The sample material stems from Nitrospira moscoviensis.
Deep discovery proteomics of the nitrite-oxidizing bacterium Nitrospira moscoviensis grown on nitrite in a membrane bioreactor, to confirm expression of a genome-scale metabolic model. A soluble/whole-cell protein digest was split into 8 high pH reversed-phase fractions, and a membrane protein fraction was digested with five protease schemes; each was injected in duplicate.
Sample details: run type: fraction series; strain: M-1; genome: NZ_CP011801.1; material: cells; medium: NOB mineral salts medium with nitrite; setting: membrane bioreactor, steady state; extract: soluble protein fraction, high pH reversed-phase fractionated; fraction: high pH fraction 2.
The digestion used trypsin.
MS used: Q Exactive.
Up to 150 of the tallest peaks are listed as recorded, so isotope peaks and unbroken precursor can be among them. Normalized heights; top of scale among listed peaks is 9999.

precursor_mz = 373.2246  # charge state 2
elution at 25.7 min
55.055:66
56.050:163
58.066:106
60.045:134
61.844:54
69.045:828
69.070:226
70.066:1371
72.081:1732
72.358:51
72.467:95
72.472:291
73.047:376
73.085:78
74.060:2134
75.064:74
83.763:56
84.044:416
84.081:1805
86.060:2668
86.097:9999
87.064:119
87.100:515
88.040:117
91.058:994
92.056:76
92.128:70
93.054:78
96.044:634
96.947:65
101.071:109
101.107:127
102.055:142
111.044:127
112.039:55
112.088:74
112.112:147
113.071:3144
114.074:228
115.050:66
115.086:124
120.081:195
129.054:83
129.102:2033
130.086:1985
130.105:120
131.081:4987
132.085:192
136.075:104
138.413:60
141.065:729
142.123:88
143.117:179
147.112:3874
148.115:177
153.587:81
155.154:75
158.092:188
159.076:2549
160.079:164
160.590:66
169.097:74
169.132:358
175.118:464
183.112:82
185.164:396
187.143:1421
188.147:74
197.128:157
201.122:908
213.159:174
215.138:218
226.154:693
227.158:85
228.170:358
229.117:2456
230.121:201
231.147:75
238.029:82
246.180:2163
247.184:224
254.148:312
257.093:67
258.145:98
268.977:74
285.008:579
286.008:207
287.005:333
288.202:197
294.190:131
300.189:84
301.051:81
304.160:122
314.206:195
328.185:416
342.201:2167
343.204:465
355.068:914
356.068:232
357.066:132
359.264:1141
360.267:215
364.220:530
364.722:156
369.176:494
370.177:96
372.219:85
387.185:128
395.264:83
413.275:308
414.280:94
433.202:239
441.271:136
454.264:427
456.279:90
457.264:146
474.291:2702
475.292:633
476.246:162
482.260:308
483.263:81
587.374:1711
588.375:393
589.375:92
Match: GTIDLVK - 99%
Mods: none | Molecular formula: C33H60N8O11 | Intensity explained: 72% | Cleavages seen: 5 of 6 | Taxon: Nitrospira moscoviensis | Observed mass: 744.435 Da
Interpreted peaks:
m/z 86.097: immonium L/I
m/z 131.081: a2
m/z 147.112: y1
m/z 474.291: y4
m/z 159.076: b2
m/z 229.117: int(ID)
m/z 342.201: int(IDL)
m/z 246.180: y2
m/z 74.060: immonium T
m/z 129.102: y1-H2O
m/z 130.086: y1-NH3
m/z 84.081: immonium K-NH3
m/z 72.081: immonium V
m/z 587.374: y5
m/z 187.143: int(TI-CO)
m/z 359.264: y3
m/z 201.122: int(ID-CO)
m/z 141.065: b2-H2O
m/z 475.292: y4 13C
m/z 364.220: parent-H2O²⁺
m/z 87.100: immonium L/I 13C
m/z 369.176: b4-H2O
m/z 343.204: int(IDL) 13C
m/z 328.185: int(DLV)
m/z 185.164: int(LV-CO)
m/z 588.375: y5 13C
m/z 228.170: y2-H2O
m/z 254.148: b3-H2O
m/z 482.260: b5-H2O
m/z 247.184: y2 13C
m/z 215.138: int(TI)
m/z 360.267: y3 13C
m/z 230.121: int(ID) 13C
m/z 132.085: a2 13C
m/z 148.115: y1 13C
m/z 213.159: int(LV)
m/z 160.079: b2 13C
m/z 197.128: int(TI-H2O)
m/z 364.722: parent-H2O²⁺ 13C
m/z 457.264: y4-NH3
m/z 441.271: int(IDLV)
m/z 294.190: y5²⁺
m/z 387.185: b4
m/z 101.107: immonium K
m/z 130.105: y1-H2O 13C
m/z 88.040: immonium D
m/z 370.177: b4-H2O 13C
m/z 589.375: y5 13C2
m/z 456.279: y4-H2O
m/z 483.263: b5-H2O 13C
m/z 188.147: int(TI-CO) 13C
m/z 75.064: immonium T 13C